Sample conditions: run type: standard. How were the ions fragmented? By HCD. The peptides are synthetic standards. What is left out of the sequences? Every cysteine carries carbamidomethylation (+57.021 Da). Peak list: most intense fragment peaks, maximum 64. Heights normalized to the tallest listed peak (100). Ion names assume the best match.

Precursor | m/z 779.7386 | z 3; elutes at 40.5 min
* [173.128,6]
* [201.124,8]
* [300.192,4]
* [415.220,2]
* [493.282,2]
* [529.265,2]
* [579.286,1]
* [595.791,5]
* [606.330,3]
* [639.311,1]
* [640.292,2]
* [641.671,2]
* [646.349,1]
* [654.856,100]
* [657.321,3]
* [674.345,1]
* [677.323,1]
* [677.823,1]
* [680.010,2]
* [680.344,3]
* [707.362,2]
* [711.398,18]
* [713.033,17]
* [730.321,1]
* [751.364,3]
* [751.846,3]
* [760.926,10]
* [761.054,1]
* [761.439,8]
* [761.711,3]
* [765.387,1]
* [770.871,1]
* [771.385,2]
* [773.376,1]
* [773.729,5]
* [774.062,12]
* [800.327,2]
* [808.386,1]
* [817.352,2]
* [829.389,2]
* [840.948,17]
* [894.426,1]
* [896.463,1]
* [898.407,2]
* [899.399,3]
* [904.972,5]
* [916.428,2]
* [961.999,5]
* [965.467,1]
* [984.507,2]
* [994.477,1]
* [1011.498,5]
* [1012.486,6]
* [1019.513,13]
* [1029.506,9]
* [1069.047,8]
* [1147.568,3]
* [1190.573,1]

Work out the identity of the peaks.
493.282 y(8)^2+
606.330 y(10)^2+
654.856 y(11)^2+
711.398 y(12)^2+
760.926 y(13)^2+
840.948 y(14)^2+
904.972 y(15)^2+
961.999 y(16)^2+
1019.513 y(17)^2+
680.010 y(17)^3+
1069.047 y(18)^2+
713.033 y(18)^3+
201.124 b(2)
300.192 b(3)
415.220 b(4)
529.265 b(5)
657.321 b(6)
817.352 b(7)
916.428 b(8)
1029.506 b(9)
646.349 y(11)-17^2+
896.463 y(15)-17^2+
639.311 b(6)-18
640.292 b(6)-17
800.327 b(7)-17
898.407 b(8)-18
899.399 b(8)-17
1011.498 b(9)-18
1012.486 b(9)-17
173.128 a(2)
773.729 p-18^3+
774.062 p-17^3+
680.344 y(17)^3+ 13C

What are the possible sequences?
SIVDNQCVLPPEIRGDLQQR (0.99)